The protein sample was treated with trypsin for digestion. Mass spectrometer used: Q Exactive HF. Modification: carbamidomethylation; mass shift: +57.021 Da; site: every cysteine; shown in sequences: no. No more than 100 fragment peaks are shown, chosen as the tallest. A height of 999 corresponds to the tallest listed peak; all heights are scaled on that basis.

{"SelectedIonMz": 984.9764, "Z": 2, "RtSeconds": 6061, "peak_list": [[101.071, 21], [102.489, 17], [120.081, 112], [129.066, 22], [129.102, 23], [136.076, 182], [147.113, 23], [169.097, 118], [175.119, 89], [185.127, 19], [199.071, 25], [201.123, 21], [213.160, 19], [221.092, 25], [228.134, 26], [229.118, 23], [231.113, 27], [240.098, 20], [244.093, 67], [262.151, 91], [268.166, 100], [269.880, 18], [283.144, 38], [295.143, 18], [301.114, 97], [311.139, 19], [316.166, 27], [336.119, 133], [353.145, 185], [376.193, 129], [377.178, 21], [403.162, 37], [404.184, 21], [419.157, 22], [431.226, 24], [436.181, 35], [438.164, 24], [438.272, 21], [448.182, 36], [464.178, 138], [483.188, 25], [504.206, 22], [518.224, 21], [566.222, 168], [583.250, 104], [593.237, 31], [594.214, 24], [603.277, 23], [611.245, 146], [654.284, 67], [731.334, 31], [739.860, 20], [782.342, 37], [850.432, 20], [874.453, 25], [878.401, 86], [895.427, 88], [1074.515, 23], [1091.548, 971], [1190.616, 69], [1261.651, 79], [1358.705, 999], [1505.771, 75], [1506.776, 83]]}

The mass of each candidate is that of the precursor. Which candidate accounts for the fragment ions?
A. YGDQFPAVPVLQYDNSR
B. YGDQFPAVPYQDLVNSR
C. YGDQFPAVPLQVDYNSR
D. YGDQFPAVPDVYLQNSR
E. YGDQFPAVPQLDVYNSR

Option: A; peptide: YGDQFPAVPVLQYDNSR.

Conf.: confident
Labelled peaks:
101.071 imm Q
120.081 imm F
136.076 imm Y
169.097 internal PA
175.119 y1
213.160 internal VL
221.092 b2
244.093 internal DQ
262.151 y2
268.166 internal PAV
301.114 internal GDQ
316.166 internal FPA
336.119 b3
376.193 y3
436.181 a4
438.272 internal PVLQ
448.182 internal GDQF
464.178 b4
583.250 a5
593.237 b5-18
594.214 b5-17
611.245 b5
654.284 y5
782.342 y6
878.401 b8
895.427 y7
1074.515 b10
1091.548 y9
1190.616 y10
1261.651 y11
1358.705 y12
1505.771 y13
1506.776 y13 M+1